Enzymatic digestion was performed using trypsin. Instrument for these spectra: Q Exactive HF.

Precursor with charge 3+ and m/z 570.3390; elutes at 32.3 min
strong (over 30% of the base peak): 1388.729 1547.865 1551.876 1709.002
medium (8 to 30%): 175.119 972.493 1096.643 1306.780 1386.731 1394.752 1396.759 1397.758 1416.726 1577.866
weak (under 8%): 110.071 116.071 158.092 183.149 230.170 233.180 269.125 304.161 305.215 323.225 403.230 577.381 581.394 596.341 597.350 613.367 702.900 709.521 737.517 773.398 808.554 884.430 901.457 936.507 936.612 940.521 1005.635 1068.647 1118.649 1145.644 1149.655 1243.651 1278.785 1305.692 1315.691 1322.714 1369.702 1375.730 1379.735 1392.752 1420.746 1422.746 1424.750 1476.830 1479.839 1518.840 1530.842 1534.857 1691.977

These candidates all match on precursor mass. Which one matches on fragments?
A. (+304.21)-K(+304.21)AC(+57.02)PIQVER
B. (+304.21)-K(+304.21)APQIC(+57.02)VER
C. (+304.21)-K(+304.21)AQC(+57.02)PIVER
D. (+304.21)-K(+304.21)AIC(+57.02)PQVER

Choice C, (+304.21)-K(+304.21)AQC(+57.02)PIVER. Matched fragment ions of the b and y series: 8 for A, 8 for B, 13 for C and 8 for D.

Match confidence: 0.99
Peak labels: 175.119: y1; 304.161: y2; 403.230: y3; 613.367: y5; 773.398: y6; 901.457: y7; 972.493: y8; 737.517: b1; 808.554: b2; 936.612: b3; 1096.643: b4; 597.350: b5^2+; 1306.780: b6; 158.092: y1-17; 596.341: y5-17; 884.430: y7-17; 709.521: a1; 1068.647: a4; 1278.785: a6; 1709.002: precursor; 305.215: whole tag